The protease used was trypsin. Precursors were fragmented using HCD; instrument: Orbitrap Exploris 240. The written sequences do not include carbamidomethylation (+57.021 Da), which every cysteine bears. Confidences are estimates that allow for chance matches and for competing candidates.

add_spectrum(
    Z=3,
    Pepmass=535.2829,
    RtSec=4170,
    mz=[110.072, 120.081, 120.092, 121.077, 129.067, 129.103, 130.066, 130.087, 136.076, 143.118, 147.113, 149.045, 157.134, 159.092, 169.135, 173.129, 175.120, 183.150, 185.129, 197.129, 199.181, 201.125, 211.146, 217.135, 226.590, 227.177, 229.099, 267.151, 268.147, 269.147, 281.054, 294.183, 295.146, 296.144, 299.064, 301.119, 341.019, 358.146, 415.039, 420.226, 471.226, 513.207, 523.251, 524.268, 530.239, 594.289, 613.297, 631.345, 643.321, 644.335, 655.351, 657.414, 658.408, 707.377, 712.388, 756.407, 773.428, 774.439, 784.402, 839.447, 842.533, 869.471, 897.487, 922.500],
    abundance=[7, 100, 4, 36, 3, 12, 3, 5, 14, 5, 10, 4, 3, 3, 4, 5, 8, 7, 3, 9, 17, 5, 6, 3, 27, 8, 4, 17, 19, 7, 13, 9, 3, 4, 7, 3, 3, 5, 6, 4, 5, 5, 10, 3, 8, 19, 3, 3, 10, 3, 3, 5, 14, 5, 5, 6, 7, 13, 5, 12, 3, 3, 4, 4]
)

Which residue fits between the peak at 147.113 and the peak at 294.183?
It works out to 147.070, which fits phenylalanine (F) (residue mass 147.068).

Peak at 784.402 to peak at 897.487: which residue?
They sit 113.085 apart, and that matches leucine or isoleucine (L/I) (residue mass 113.084).

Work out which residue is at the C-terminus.
Lysine (K)

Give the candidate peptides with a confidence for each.
* ILEAPMEIIAGGDFK, probability 0.99

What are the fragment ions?
147.113 y1, 294.183 y2, 523.251 y5, 594.289 y6, 707.377 y7, 227.177 b2, 655.351 b6, 784.402 b7, 897.487 b8, 129.103 y1-H2O, 130.087 y1-NH3, 199.181 a2, 301.119 int AGGD, 358.146 int PME, 471.226 int PMEI, 120.081 F immonium

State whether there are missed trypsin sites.
The peptide contains none.